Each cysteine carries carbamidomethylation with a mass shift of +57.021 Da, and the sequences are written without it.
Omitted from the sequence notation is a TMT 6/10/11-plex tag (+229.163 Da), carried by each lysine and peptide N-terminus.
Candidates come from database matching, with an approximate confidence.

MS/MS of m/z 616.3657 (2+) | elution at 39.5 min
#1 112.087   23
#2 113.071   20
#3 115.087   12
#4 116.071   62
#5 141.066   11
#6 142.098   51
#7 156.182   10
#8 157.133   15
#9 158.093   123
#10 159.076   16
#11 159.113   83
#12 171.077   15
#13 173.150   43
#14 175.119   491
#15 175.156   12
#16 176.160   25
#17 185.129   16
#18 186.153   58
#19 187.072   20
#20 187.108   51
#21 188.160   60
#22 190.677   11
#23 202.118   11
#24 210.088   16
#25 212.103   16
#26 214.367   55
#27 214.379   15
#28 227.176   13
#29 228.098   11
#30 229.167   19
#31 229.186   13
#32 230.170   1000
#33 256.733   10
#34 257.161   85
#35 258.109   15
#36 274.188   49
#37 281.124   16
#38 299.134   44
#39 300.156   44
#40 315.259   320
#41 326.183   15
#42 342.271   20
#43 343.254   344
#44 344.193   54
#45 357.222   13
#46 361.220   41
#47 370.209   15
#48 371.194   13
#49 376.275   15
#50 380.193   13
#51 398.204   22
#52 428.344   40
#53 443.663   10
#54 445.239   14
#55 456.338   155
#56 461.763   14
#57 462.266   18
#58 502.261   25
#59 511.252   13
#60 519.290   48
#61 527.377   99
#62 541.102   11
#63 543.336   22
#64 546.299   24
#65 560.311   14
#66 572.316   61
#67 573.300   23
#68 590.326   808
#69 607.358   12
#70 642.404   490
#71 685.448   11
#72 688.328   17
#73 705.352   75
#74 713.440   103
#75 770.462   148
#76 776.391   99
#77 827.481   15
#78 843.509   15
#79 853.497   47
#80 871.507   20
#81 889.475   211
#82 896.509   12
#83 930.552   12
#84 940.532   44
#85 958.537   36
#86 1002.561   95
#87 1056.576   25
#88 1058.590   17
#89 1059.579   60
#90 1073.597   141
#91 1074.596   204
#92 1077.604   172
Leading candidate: IIADAGTSVR (0.99)
PTMs: only the fixed ones
Elemental formula: C50[13C]4H95N14[15N]O17
Theoretical neutral mass: 1230.7135 Da
Error: +2.7 ppm
Measured neutral mass: 1230.717 Da
Ion assignments:
y(1) 175.119
y(2) 274.188
y(3) 361.220
y(4) 462.266
y(5) 519.290
y(6) 590.326
y(7) 705.352
y(8) 776.391
y(9) 889.475
y(9)²⁺ 445.239
b(1) 343.254
b(2) 456.338
b(3) 527.377
b(4) 642.404
b(5) 713.440
b(6) 770.462
b(7) 871.507
b(8) 958.537
y(1)-NH3 158.093
y(2)-NH3 257.161
y(3)-NH3 344.193
y(5)-NH3 502.261
y(6)-H2O 572.316
y(6)-NH3 573.300
y(7)-NH3 688.328
b(7)-H2O 853.497
b(8)-H2O 940.532
a(1) 315.259
a(2) 428.344
a(5) 685.448
a(7) 843.509
a(8) 930.552
precursor-H2O²⁺ 607.358
int(GT-H2O) 141.066
int(IA-CO) 157.133
int(GT) 159.076
int(SV-CO) 159.113
int(IA) 185.129
int(AD) 187.072
int(SV) 187.108
int(ADA) 258.109
int(IAD) 300.156
int(IADA) 371.194
R-NH3 immonium 112.087
cleaved tag 230.170

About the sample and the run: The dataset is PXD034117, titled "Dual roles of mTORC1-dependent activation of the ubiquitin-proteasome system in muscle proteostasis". Sample species: Mus musculus. Sample details: material: skeletal muscle. Digestion of the proteins employed trypsin. Instrument for these spectra: Q Exactive HF.